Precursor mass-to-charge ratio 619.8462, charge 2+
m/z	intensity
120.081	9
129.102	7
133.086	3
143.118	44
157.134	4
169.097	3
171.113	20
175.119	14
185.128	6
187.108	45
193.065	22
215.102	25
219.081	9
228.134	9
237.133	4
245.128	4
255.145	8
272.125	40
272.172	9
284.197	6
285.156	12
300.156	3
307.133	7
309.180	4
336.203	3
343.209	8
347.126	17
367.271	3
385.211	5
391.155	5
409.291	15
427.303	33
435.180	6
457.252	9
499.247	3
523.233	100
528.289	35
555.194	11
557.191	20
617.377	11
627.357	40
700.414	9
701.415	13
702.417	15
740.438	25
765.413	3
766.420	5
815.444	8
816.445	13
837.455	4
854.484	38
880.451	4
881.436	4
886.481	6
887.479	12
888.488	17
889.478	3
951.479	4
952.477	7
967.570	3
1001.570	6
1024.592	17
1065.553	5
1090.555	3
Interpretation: DVGLNLVANAPR
Match confidence: 0.99
Formula: C53H91N17O17 | Monoisotopic mass: 1237.6779 Da | Share of listed intensity explained: 40% | Bonds covered: 10 of 11 | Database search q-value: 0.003 | Neutral mass: 1237.678 Da
Identified fragments:
175.119 → y1
187.108 → a2
215.102 → b2
255.145 → y2-NH3
272.125 → b3
272.172 → y2
284.197 → int(LVA)
285.156 → int(GLN)
343.209 → y3
385.211 → b4
457.252 → y4
499.247 → b5
528.289 → y5
627.357 → y6
740.438 → y7
765.413 → b8-NH3
837.455 → y8-NH3
854.484 → y8
967.570 → y9
1024.592 → y10

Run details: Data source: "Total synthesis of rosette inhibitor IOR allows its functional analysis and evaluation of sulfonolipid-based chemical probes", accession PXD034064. Peptides were generated by digestion with trypsin.